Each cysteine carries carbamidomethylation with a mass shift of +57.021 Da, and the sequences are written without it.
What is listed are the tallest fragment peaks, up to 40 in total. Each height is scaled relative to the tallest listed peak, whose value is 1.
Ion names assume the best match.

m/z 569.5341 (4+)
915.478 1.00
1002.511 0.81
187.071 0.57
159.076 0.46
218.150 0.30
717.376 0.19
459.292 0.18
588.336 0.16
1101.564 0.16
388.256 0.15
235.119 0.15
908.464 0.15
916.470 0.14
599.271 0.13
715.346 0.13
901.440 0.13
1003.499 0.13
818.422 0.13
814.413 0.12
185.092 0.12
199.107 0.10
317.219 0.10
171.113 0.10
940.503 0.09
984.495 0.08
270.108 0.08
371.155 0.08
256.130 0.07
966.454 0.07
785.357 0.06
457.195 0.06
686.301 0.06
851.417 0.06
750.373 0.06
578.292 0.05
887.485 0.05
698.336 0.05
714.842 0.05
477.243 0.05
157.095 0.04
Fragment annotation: {"218.150": "y(2) +AK", "317.219": "y(3) +V", "388.256": "y(4) +A", "459.292": "y(5) +A", "588.336": "y(6) +E", "717.376": "y(7) +E", "818.422": "y(8) +T", "915.478": "y(9) +P", "1002.511": "y(10) +S", "908.464": "y(17)^2", "187.071": "b(2) +AD", "984.495": "y(10)-H2O", "851.417": "y(16)-NH3^2", "159.076": "a(2)", "171.113": "AV internal", "185.092": "SP internal", "199.107": "TP internal", "235.119": "PH internal", "457.195": "PTEE internal", "477.243": "PHEL internal", "578.292": "PHELT internal", "599.271": "PTEEAA internal"}
Assignment: ADATTPHELTHVSPTEEAAVAK (99%)
Precursor mass error: -2.4 ppm | Cleavages seen: 11 of 21 | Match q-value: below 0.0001 | Protein match: Tr-type G domain-containing protein (SMACR_04878, A0A8S8ZWD7) | Protein positions: 466-487 | Organism: Sordaria macrospora | Order taken from the database: A1-D2, A3-T5, P6-V12, A21-K22

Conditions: Organism of origin: Sordaria macrospora. Sample details: strain: R19027 (wild type); genotype: wild type; genome: PRJNA391581; material: mycelium; time: 7 days; medium: BMM liquid medium; method: trypsin digestion, pH 8. Protein digestion was performed with trypsin.